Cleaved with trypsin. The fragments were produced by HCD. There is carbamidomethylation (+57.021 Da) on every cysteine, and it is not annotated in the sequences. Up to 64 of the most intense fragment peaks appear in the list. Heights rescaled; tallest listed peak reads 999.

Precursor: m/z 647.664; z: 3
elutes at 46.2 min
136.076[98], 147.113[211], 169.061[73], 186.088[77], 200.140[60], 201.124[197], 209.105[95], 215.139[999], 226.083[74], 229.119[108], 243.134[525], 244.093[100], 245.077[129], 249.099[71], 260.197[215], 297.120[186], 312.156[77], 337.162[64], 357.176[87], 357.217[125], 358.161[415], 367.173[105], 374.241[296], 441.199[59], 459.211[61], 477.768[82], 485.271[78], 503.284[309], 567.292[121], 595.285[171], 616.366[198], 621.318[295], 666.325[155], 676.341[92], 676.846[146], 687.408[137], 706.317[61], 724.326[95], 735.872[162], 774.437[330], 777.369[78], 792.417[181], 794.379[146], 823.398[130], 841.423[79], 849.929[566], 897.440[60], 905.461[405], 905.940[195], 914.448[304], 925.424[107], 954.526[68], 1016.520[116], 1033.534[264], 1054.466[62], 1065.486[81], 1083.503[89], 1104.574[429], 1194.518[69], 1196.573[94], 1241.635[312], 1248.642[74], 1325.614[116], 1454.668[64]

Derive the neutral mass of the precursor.
Take the m/z, subtract 1.00728, multiply what remains by 3, and you get 1939.970 Da.

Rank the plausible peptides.
1. IEDLTQHAQMSAIENLK | 99%

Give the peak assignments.
147.113 is y1, 201.124 is int(DL-CO), 209.105 is int(HA), 215.139 is a2, 226.083 is int(EN-H2O), 229.119 is int(DL), 243.134 is b2, 244.093 is int(EN), 245.077 is int(ED), 260.197 is y2, 337.162 is int(QHA), 357.176 is int(IEN), 357.217 is y3-NH3, 358.161 is b3, 367.173 is int(TQH), 374.241 is y3, 459.211 is int(EDLT), 485.271 is y4-H2O, 503.284 is y4, 616.366 is y5, 621.318 is y11(2+), 676.341 is y12-H2O(2+), 676.846 is y12-H2O(2+) isotope, 687.408 is y6, 735.872 is y13(2+), 774.437 is y7, 792.417 is y14(2+), 841.423 is y15-NH3(2+), 849.929 is y15(2+), 905.940 is y16-NH3(2+), 914.448 is y16(2+), 1033.534 is y9, 1104.574 is y10, 1241.635 is y11, 1325.614 is b12

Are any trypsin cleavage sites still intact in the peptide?
No.

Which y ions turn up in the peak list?
y1, y2, y3, y4, y5, y6, y7, y9, y10, y11, y13, y14, y15 and y16.

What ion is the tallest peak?
m/z 215.139 is assigned as a2, that is, the first 2 residues (IE), charge 1+, minus CO.

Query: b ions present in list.
b2, b3 and b12.